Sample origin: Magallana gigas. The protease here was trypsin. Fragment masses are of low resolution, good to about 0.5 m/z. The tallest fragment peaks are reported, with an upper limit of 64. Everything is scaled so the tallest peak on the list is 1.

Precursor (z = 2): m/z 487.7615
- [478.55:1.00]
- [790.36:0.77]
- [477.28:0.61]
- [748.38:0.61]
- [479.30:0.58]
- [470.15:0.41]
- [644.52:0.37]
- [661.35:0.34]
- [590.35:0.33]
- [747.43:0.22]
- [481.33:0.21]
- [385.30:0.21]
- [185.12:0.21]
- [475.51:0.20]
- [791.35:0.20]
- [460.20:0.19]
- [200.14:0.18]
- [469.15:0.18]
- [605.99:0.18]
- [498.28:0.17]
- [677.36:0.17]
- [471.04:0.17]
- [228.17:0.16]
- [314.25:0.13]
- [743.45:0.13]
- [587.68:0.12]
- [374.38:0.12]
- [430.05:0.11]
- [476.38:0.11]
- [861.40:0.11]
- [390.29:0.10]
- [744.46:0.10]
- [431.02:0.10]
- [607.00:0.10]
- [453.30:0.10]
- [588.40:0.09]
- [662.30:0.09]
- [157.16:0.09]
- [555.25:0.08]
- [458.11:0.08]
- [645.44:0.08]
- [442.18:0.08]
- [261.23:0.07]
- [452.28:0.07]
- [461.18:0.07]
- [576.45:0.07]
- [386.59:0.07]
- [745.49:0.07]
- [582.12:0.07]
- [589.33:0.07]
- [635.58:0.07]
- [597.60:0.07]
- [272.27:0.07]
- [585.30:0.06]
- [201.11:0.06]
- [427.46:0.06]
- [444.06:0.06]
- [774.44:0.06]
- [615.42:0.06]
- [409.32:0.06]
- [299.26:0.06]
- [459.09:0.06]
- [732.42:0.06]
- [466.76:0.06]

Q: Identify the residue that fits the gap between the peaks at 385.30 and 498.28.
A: Gap 112.98: leucine or isoleucine (L/I), residue mass 113.08.

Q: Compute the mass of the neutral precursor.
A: Neutral mass = 2 × (m/z − 1.00728) = 973.508 Da.

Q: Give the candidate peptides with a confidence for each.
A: {"LAEALSENK": 0.99}

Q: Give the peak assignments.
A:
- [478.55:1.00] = parent-H2O 2+
- [790.36:0.77] = y7
- [477.28:0.61] = y4
- [748.38:0.61] = n/a
- [479.30:0.58] = n/a
- [470.15:0.41] = n/a
- [644.52:0.37] = n/a
- [661.35:0.34] = y6
- [590.35:0.33] = y5
- [747.43:0.22] = n/a
- [481.33:0.21] = n/a
- [385.30:0.21] = b4
- [185.12:0.21] = b2
- [475.51:0.20] = n/a
- [791.35:0.20] = y7 M+1
- [460.20:0.19] = y4-NH3
- [200.14:0.18] = n/a
- [469.15:0.18] = n/a
- [605.99:0.18] = n/a
- [498.28:0.17] = b5
- [677.36:0.17] = n/a
- [471.04:0.17] = n/a
- [228.17:0.16] = n/a
- [314.25:0.13] = b3
- [743.45:0.13] = n/a
- [587.68:0.12] = n/a
- [374.38:0.12] = n/a
- [430.05:0.11] = n/a
- [476.38:0.11] = n/a
- [861.40:0.11] = y8
- [390.29:0.10] = y3
- [744.46:0.10] = n/a
- [431.02:0.10] = n/a
- [607.00:0.10] = n/a
- [453.30:0.10] = n/a
- [588.40:0.09] = n/a
- [662.30:0.09] = y6 M+1
- [157.16:0.09] = a2
- [555.25:0.08] = n/a
- [458.11:0.08] = n/a
- [645.44:0.08] = n/a
- [442.18:0.08] = n/a
- [261.23:0.07] = y2
- [452.28:0.07] = n/a
- [461.18:0.07] = y4-NH3 M+1
- [576.45:0.07] = n/a
- [386.59:0.07] = n/a
- [745.49:0.07] = n/a
- [582.12:0.07] = n/a
- [589.33:0.07] = n/a
- [635.58:0.07] = n/a
- [597.60:0.07] = n/a
- [272.27:0.07] = n/a
- [585.30:0.06] = b6
- [201.11:0.06] = n/a
- [427.46:0.06] = n/a
- [444.06:0.06] = n/a
- [774.44:0.06] = n/a
- [615.42:0.06] = n/a
- [409.32:0.06] = n/a
- [299.26:0.06] = n/a
- [459.09:0.06] = n/a
- [732.42:0.06] = n/a
- [466.76:0.06] = n/a

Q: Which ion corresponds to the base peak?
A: m/z 478.55 = parent-H2O 2+; the whole peptide after loss of water.

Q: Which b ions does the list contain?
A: b2, b3, b4, b5 and b6.

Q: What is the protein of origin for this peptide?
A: Tropomodulin (A0A8W8NUX9), residues 293 to 301 (shared; other genes: 8).

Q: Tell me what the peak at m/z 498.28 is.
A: The identity of the m/z 498.28 peak is b5: the first 5 residues (LAEAL), charge 1+.